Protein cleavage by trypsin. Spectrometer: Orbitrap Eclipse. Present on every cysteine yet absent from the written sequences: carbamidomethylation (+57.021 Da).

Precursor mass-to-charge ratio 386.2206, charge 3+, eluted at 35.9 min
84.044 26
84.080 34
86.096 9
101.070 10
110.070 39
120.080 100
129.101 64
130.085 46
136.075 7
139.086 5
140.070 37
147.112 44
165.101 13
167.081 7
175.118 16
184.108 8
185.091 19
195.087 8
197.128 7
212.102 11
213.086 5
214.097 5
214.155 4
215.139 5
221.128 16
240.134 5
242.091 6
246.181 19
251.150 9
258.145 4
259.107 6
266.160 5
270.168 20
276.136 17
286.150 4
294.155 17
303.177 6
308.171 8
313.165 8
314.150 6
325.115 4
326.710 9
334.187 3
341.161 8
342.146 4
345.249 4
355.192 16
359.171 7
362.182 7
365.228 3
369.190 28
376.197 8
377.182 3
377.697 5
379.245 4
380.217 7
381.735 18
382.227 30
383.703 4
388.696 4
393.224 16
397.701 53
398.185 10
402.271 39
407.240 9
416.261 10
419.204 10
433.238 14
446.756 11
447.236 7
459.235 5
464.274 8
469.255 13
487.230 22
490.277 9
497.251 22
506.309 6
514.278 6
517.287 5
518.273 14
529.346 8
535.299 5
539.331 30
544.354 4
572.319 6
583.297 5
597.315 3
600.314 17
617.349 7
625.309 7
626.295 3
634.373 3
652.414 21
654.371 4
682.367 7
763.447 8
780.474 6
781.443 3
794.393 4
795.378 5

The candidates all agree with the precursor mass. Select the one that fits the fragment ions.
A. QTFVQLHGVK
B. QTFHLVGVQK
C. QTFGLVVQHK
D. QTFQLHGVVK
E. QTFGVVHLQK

Answer: D
b and y ion matches: 5 for A, 4 for B, 4 for C, 11 for D and 4 for E.

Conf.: 99%
Explained peaks: 84.044 imm(Q-NH3), 84.080 imm(K-NH3), 86.096 imm(L/I), 101.070 a1, 110.070 imm(H), 120.080 imm(F), 129.101 y1-H2O, 130.085 y1-NH3, 147.112 y1, 195.087 internal-HG, 212.102 b2-H2O, 213.086 b2-NH3, 246.181 y2, 251.150 internal-LH, 270.168 y5 2+, 276.136 internal-FQ, 294.155 internal-HGV, 308.171 internal-LHG, 326.710 y6 2+, 345.249 y3, 359.171 b3-H2O, 369.190 b6-H2O 2+, 377.182 b3, 380.217 precursor-H2O 3+, 382.227 y7-NH3 2+, 393.224 internal-HGVV, 397.701 b7-H2O 2+, 402.271 y4, 407.240 internal-LHGV, 447.236 b8-H2O 2+, 464.274 y8 2+, 487.230 b4-H2O, 539.331 y5, 600.314 b5-H2O, 652.414 y6, 763.447 y7-NH3, 780.474 y7, 794.393 b7-H2O, 795.378 b7-NH3